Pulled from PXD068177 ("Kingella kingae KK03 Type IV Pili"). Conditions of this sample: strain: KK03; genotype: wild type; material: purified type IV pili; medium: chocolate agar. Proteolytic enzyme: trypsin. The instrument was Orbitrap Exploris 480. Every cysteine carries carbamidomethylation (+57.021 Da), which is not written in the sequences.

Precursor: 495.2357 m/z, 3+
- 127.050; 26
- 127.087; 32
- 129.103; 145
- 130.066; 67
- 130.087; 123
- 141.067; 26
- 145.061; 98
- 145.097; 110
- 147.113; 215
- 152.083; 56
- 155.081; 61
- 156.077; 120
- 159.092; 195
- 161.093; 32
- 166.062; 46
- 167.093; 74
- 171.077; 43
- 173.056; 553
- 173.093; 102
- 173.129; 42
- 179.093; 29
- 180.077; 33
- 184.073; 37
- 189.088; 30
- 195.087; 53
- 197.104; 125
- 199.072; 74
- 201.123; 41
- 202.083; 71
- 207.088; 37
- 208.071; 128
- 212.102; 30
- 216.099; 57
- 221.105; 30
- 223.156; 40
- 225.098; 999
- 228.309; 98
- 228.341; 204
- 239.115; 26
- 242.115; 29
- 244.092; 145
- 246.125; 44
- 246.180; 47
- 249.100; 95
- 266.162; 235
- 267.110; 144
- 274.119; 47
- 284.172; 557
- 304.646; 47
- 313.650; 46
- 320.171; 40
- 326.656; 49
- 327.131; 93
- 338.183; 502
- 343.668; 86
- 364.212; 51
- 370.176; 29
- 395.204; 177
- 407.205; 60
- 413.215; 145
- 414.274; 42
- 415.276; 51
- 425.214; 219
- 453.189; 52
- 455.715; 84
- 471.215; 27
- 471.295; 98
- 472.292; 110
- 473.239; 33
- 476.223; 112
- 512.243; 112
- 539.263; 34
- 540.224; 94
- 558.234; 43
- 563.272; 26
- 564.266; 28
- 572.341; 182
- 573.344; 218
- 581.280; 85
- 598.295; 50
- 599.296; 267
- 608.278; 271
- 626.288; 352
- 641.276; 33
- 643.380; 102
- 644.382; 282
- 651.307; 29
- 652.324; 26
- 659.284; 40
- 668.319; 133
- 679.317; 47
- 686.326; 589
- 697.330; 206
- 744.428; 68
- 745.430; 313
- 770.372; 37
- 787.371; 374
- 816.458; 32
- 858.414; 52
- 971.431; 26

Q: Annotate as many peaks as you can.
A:
  147.113 y1 +K
  284.172 y2 +H
  413.215 y3 +E
  599.296 y4 +W
  686.326 y5 +S
  343.668 y5²⁺
  787.371 y6 +T
  858.414 y7 +A
  225.098 b2 +SH
  338.183 b3 +I
  425.214 b4 +S
  512.243 b5 +S
  626.288 b6 +N
  313.650 b6²⁺
  697.330 b7 +A
  129.103 y1-H2O
  130.087 y1-NH3
  266.162 y2-H2O
  395.204 y3-H2O
  581.280 y4-H2O
  668.319 y5-H2O
  207.088 b2-H2O
  320.171 b3-H2O
  407.205 b4-H2O
  608.278 b6-H2O
  304.646 b6-H2O²⁺
  679.317 b7-H2O
  197.104 a2
  598.295 a6
  145.097 int. AT-CO
  155.081 int. AT-H2O
  161.093 int. TS-CO
  171.077 int. TS-H2O
  173.093 int. AT
  173.129 int. IS-CO
  184.073 int. SN-H2O
  189.088 int. TS
  201.123 int. IS
  202.083 int. SN
  239.115 int. EH-CO
  246.125 int. SW-CO
  249.100 int. EH-H2O
  267.110 int. EH
  274.119 int. SW
  453.189 int. WEH
  540.224 int. SWEH
  159.092 immonium W

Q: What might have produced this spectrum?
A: SHISSNATSWEHK [99%]
Probable second peptide in the scan: DGATATGPAVK, 2+, precursor 494.26. Ions: b2 173.056, b3 244.092, y2 246.180, y4 414.274, y5 471.295, y6 572.341, y7 643.380, y8 744.428